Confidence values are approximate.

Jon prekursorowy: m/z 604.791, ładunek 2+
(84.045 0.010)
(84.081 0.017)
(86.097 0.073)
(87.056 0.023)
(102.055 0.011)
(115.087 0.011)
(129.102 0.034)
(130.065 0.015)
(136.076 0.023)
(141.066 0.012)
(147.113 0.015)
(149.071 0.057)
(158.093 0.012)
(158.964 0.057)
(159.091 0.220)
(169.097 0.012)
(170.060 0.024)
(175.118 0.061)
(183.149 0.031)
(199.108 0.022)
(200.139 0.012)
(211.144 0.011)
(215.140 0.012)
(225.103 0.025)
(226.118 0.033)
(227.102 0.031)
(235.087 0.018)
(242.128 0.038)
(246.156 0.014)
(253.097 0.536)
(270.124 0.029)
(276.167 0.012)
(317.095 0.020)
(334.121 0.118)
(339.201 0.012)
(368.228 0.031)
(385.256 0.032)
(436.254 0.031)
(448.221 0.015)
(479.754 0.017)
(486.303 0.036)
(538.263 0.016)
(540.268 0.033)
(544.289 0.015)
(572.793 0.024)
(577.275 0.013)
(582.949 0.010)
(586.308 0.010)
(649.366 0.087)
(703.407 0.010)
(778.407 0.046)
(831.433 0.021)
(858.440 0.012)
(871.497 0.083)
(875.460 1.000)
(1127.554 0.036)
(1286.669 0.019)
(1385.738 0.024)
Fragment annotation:
84.045: E-H2O immonium
86.097: L/I immonium
102.055: E immonium
136.076: Y immonium
158.093: y1-NH3+
159.091: W immonium
175.118: y1+
183.149: int. PL-CO
199.108: int. TP
211.144: int. PL
227.102: int. PE
270.124: b2-CH4SO+
334.121: b2+
368.228: y3-NH3+
385.256: y3+
486.303: y4+
572.793: precursor-CH4SO++
649.366: y5+
778.407: y6+
858.440: y7-NH3+
875.460: y7+
Likeliest peptide: WM(+15.99)PEYTPLR
Certainty: secure, 99%
Chemical formula: C56H81N13O15S | Calculated monoisotopic mass: 1207.5696 Da | Share of listed intensity explained: 58% | Protein: Putative radical SAM domain protein (NCAV_1276, A0A2K5AS20) | Taxon: Candidatus Nitrosocaldus | Order taken from the database: W1-M2, P7-L8

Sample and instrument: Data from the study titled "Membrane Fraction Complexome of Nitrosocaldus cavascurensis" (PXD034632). Sample from Candidatus Nitrosocaldus cavascurensis. Conditions of this sample: material: cell membrane fraction; medium: freshwater medium with 1 mM ammonium chloride and 1 mM pyruvate; setting: bioreactor batch culture at 68 °C, pH 7.0; extract: n-dodecyl-beta-D-maltoside solubilized membrane proteins, blue-native PAGE gel bands. The protease here was trypsin. What were the spectra measured on? Q Exactive HF. The peak lists were processed by MaxQuant, which moves fragments of known charge to their 1+ m/z.